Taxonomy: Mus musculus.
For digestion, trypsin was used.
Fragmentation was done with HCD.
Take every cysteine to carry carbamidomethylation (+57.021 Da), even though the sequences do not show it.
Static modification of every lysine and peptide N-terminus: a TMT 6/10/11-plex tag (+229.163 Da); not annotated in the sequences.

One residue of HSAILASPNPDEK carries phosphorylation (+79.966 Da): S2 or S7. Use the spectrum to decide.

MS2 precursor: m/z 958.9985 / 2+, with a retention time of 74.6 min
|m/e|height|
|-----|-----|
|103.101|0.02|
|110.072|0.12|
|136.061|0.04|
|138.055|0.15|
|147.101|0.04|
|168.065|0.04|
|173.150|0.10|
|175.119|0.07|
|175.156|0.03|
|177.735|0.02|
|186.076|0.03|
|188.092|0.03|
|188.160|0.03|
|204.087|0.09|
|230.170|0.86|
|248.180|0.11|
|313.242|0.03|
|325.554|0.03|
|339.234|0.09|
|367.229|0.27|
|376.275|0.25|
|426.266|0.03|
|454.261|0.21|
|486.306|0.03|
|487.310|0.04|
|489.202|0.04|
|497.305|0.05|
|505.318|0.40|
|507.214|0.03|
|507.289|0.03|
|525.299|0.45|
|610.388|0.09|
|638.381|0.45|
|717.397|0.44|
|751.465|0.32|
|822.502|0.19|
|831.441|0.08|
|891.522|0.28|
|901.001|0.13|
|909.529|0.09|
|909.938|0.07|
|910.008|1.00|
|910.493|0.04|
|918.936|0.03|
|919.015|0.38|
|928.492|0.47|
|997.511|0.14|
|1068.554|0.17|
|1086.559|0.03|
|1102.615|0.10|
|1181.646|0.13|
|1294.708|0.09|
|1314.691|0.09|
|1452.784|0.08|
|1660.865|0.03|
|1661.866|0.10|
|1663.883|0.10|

b3 at 525.299, b4 at 638.381 and b5 at 751.465 can be explained by S7 but not by S2. S7 is the site: HSAILAS(ph)PNPDEK.

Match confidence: confident
Marked peaks: immonium H 110.072 | tag ion 230.170 | a1 339.234 | b1 367.229 | y1 376.275 | a2 426.266 | b2 454.261 | y2-H2O 487.310 | a3 497.305 | y2 505.318 | b3-H2O 507.289 | b3 525.299 | a4 610.388 | b4 638.381 | y4 717.397 | b5 751.465 | b6 822.502 | y5 831.441 | b7-H3PO4 891.522 | precursor-H3PO4++ 910.008 | y6 928.492 | y7-H3PO4 997.511 | b8 1086.559 | b9-H3PO4 1102.615 | y9-H3PO4 1181.646 | y10-H3PO4 1294.708 | b11-H3PO4 1314.691 | y12-H3PO4 1452.784